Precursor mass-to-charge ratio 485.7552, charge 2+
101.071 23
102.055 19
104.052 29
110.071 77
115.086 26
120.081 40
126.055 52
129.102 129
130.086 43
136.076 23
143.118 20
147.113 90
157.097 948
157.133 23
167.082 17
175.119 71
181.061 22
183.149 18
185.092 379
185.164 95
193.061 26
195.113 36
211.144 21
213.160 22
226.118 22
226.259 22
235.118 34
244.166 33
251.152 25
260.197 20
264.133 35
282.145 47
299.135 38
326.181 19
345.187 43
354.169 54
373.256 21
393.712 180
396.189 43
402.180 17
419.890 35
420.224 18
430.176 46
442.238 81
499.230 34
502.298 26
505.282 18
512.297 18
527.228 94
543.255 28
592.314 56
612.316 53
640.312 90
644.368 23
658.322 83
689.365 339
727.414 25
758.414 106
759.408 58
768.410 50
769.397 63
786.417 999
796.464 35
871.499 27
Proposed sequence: SPPPSNMLK - secure, 99%
Chemical formula: C42H71N11O13S; Matched intensity: 74%; Bond coverage: 7 of 8; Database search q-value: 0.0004; Residues whose order the peaks leave open: N6-M7
Peak labels:
m/z 104.052: imm(M)
m/z 129.102: y1-H2O
m/z 130.086: y1-NH3
m/z 147.113: y1
m/z 157.097: a2
m/z 167.082: b2-H2O
m/z 185.092: b2
m/z 195.113: internal PP
m/z 260.197: y2
m/z 264.133: b3-H2O
m/z 282.145: b3
m/z 299.135: internal PSN
m/z 345.187: y6 2+
m/z 393.712: y7 2+
m/z 396.189: internal PPSN
m/z 430.176: internal PSNM
m/z 442.238: y8 2+
m/z 505.282: y4
m/z 527.228: internal PPSNM
m/z 543.255: internal PSNML
m/z 592.314: y5
m/z 640.312: internal PPSNML
m/z 689.365: y6
m/z 768.410: y7-H2O
m/z 769.397: y7-NH3
m/z 786.417: y7

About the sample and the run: Protease used: trypsin. Measurements were performed with Orbitrap Exploris 480 as the instrument.